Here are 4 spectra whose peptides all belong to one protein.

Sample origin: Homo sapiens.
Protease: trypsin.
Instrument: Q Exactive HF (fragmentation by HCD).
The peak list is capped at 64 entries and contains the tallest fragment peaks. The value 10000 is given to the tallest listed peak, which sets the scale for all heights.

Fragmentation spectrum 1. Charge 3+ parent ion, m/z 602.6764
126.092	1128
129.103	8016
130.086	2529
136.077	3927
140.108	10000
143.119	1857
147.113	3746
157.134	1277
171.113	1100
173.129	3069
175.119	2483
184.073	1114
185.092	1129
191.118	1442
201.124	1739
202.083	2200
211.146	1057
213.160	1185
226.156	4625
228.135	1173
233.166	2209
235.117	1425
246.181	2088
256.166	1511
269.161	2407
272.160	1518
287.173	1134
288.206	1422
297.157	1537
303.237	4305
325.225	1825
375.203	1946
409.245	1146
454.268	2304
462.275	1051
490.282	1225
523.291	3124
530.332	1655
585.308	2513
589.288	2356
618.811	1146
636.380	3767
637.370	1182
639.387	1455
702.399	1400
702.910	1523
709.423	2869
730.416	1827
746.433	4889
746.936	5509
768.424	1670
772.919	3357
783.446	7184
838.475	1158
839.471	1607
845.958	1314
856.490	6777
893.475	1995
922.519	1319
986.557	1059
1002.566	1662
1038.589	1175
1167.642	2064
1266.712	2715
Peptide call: GGSLPKVEAK[Propionyl]FINYVK - 0.90
What each peak is:
126.092	1128 <n/a>
129.103	8016 <y1-H2O>
130.086	2529 <y1-NH3>
136.077	3927 <imm Y>
140.108	10000 <n/a>
143.119	1857 <n/a>
147.113	3746 <y1>
157.134	1277 <n/a>
171.113	1100 <n/a>
173.129	3069 <n/a>
175.119	2483 <n/a>
184.073	1114 <b3-H2O>
185.092	1129 <n/a>
191.118	1442 <n/a>
201.124	1739 <n/a>
202.083	2200 <b3>
211.146	1057 <n/a>
213.160	1185 <n/a>
226.156	4625 <n/a>
228.135	1173 <n/a>
233.166	2209 <n/a>
235.117	1425 <n/a>
246.181	2088 <y2>
256.166	1511 <n/a>
269.161	2407 <n/a>
272.160	1518 <n/a>
287.173	1134 <n/a>
288.206	1422 <n/a>
297.157	1537 <b4-H2O>
303.237	4305 <n/a>
325.225	1825 <internal PKV>
375.203	1946 <internal FIN>
409.245	1146 <y3>
454.268	2304 <internal PKVE>
462.275	1051 <n/a>
490.282	1225 <n/a>
523.291	3124 <y4>
530.332	1655 <n/a>
585.308	2513 <n/a>
589.288	2356 <n/a>
618.811	1146 <n/a>
636.380	3767 <y5>
637.370	1182 <n/a>
639.387	1455 <b7>
702.399	1400 <n/a>
702.910	1523 <n/a>
709.423	2869 <internal PKVEAK[Propionyl]>
730.416	1827 <n/a>
746.433	4889 <y12^2>
746.936	5509 <y12^2 iso1>
768.424	1670 <b8>
772.919	3357 <n/a>
783.446	7184 <y6>
838.475	1158 <n/a>
839.471	1607 <b9>
845.958	1314 <n/a>
856.490	6777 <n/a>
893.475	1995 <n/a>
922.519	1319 <n/a>
986.557	1059 <n/a>
1002.566	1662 <n/a>
1038.589	1175 <y8>
1167.642	2064 <y9>
1266.712	2715 <y10>

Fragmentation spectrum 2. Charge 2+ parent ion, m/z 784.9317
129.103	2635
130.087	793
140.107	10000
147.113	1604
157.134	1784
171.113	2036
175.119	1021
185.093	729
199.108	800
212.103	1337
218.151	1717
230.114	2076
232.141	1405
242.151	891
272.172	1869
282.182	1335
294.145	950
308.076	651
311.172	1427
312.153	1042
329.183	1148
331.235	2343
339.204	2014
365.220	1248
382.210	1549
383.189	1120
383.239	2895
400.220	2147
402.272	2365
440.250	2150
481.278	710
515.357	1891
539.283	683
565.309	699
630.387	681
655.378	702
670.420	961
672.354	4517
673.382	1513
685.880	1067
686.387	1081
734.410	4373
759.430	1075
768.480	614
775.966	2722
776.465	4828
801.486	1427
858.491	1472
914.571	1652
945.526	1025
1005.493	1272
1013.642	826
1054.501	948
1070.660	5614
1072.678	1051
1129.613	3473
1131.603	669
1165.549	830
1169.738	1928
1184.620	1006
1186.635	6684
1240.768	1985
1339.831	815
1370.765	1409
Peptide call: TPK[Propionyl]GPSSVEDIK[Propionyl]AK - 0.90
What each peak is:
129.103	2635 <y1-H2O>
130.087	793 <y1-NH3>
140.107	10000 <n/a>
147.113	1604 <y1>
157.134	1784 <n/a>
171.113	2036 <a2>
175.119	1021 <n/a>
185.093	729 <n/a>
199.108	800 <b2>
212.103	1337 <n/a>
218.151	1717 <y2>
230.114	2076 <n/a>
232.141	1405 <n/a>
242.151	891 <n/a>
272.172	1869 <n/a>
282.182	1335 <n/a>
294.145	950 <n/a>
308.076	651 <n/a>
311.172	1427 <n/a>
312.153	1042 <n/a>
329.183	1148 <n/a>
331.235	2343 <n/a>
339.204	2014 <internal PK[Propionyl]G>
365.220	1248 <b3-H2O>
382.210	1549 <n/a>
383.189	1120 <n/a>
383.239	2895 <n/a>
400.220	2147 <n/a>
402.272	2365 <y3>
440.250	2150 <b4>
481.278	710 <n/a>
515.357	1891 <y4>
539.283	683 <n/a>
565.309	699 <y10^2>
630.387	681 <y5>
655.378	702 <n/a>
670.420	961 <n/a>
672.354	4517 <n/a>
673.382	1513 <n/a>
685.880	1067 <y12^2>
686.387	1081 <y12^2 iso1>
734.410	4373 <y13^2>
759.430	1075 <y6>
768.480	614 <n/a>
775.966	2722 <n/a>
776.465	4828 <n/a>
801.486	1427 <n/a>
858.491	1472 <y7>
914.571	1652 <n/a>
945.526	1025 <y8>
1005.493	1272 <n/a>
1013.642	826 <n/a>
1054.501	948 <b10>
1070.660	5614 <n/a>
1072.678	1051 <n/a>
1129.613	3473 <y10>
1131.603	669 <n/a>
1165.549	830 <n/a>
1169.738	1928 <n/a>
1184.620	1006 <n/a>
1186.635	6684 <y11>
1240.768	1985 <n/a>
1339.831	815 <n/a>
1370.765	1409 <y12>

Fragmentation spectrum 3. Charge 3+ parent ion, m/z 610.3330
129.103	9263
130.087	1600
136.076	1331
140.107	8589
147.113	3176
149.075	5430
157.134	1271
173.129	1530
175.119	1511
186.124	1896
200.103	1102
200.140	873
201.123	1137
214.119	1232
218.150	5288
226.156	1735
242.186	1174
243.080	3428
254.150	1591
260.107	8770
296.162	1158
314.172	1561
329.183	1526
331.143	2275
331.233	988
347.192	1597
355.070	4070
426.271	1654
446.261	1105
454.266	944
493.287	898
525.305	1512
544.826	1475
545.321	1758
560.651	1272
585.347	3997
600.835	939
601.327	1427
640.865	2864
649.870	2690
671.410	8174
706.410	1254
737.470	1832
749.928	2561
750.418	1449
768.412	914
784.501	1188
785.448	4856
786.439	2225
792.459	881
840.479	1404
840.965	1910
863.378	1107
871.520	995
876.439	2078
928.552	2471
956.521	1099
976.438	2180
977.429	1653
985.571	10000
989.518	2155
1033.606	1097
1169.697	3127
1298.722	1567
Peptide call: MQASIEK[Propionyl]GGSLPKVEAK - 0.90
What each peak is:
129.103	9263 <y1-H2O>
130.087	1600 <y1-NH3>
136.076	1331 <n/a>
140.107	8589 <n/a>
147.113	3176 <y1>
149.075	5430 <n/a>
157.134	1271 <n/a>
173.129	1530 <n/a>
175.119	1511 <n/a>
186.124	1896 <n/a>
200.103	1102 <internal QA>
200.140	873 <y2-H2O>
201.123	1137 <y2-NH3>
214.119	1232 <n/a>
218.150	5288 <y2>
226.156	1735 <internal PK>
242.186	1174 <n/a>
243.080	3428 <b2-NH3>
254.150	1591 <n/a>
260.107	8770 <b2>
296.162	1158 <internal EK[Propionyl]-H2O>
314.172	1561 <internal EK[Propionyl]>
329.183	1526 <y3-H2O>
331.143	2275 <b3>
331.233	988 <n/a>
347.192	1597 <y3>
355.070	4070 <n/a>
426.271	1654 <internal SLPK>
446.261	1105 <y4>
454.266	944 <internal PKVE>
493.287	898 <y10^2>
525.305	1512 <internal PKVEA>
544.826	1475 <n/a>
545.321	1758 <n/a>
560.651	1272 <n/a>
585.347	3997 <y11^2>
600.835	939 <n/a>
601.327	1427 <n/a>
640.865	2864 <y12-H2O^2>
649.870	2690 <y12^2>
671.410	8174 <y6>
706.410	1254 <y13^2>
737.470	1832 <n/a>
749.928	2561 <y14^2>
750.418	1449 <n/a>
768.412	914 <n/a>
784.501	1188 <y7>
785.448	4856 <y15^2>
786.439	2225 <n/a>
792.459	881 <n/a>
840.479	1404 <y16-H2O^2>
840.965	1910 <y16-NH3^2>
863.378	1107 <n/a>
871.520	995 <y8>
876.439	2078 <n/a>
928.552	2471 <y9>
956.521	1099 <n/a>
976.438	2180 <n/a>
977.429	1653 <n/a>
985.571	10000 <y10>
989.518	2155 <n/a>
1033.606	1097 <n/a>
1169.697	3127 <y11>
1298.722	1567 <y12>

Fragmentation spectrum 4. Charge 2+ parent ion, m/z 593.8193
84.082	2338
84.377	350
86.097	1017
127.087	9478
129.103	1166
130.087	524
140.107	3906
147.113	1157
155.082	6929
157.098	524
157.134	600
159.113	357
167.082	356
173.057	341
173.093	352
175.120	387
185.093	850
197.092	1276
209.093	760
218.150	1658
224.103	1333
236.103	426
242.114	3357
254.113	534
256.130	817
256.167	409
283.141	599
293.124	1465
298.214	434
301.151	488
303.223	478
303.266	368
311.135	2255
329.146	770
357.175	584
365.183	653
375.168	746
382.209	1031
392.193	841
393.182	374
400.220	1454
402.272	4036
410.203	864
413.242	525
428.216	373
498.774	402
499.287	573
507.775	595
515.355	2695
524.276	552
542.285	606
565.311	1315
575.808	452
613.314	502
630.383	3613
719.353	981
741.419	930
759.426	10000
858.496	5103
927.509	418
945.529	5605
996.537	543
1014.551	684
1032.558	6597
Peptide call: GPSSVEDIK[Propionyl]AK - 0.90
What each peak is:
84.082	2338 <imm K-NH3>
84.377	350 <n/a>
86.097	1017 <imm L/I>
127.087	9478 <a2>
129.103	1166 <y1-H2O>
130.087	524 <y1-NH3>
140.107	3906 <n/a>
147.113	1157 <y1>
155.082	6929 <b2>
157.098	524 <internal PS-CO>
157.134	600 <n/a>
159.113	357 <n/a>
167.082	356 <internal PS-H2O>
173.057	341 <n/a>
173.093	352 <n/a>
175.120	387 <n/a>
185.093	850 <internal PS>
197.092	1276 <n/a>
209.093	760 <n/a>
218.150	1658 <y2>
224.103	1333 <b3-H2O>
236.103	426 <n/a>
242.114	3357 <b3>
254.113	534 <n/a>
256.130	817 <n/a>
256.167	409 <internal K[Propionyl]A>
283.141	599 <n/a>
293.124	1465 <n/a>
298.214	434 <internal IK[Propionyl]>
301.151	488 <a4>
303.223	478 <n/a>
303.266	368 <n/a>
311.135	2255 <b4-H2O>
329.146	770 <b4>
357.175	584 <n/a>
365.183	653 <n/a>
375.168	746 <n/a>
382.209	1031 <n/a>
392.193	841 <n/a>
393.182	374 <n/a>
400.220	1454 <a5>
402.272	4036 <y3>
410.203	864 <b5-H2O>
413.242	525 <internal DIK[Propionyl]>
428.216	373 <b5>
498.774	402 <n/a>
499.287	573 <n/a>
507.775	595 <y9-H2O^2>
515.355	2695 <y4>
524.276	552 <n/a>
542.285	606 <internal EDIK[Propionyl]>
565.311	1315 <y10^2>
575.808	452 <n/a>
613.314	502 <n/a>
630.383	3613 <y5>
719.353	981 <n/a>
741.419	930 <y6-H2O>
759.426	10000 <y6>
858.496	5103 <y7>
927.509	418 <y8-H2O>
945.529	5605 <y8>
996.537	543 <n/a>
1014.551	684 <y9-H2O>
1032.558	6597 <y9>

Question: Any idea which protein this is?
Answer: Nucleophosmin (NPM1, P06748).

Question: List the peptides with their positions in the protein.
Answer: TPKGPSSVEDIKAK (237-250), GPSSVEDIKAK (240-250), MQASIEKGGSLPKVEAK (251-267), GGSLPKVEAKFINYVK (258-273).

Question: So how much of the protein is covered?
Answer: Residues covered: 37; residues in the protein: 294; coverage: 13%.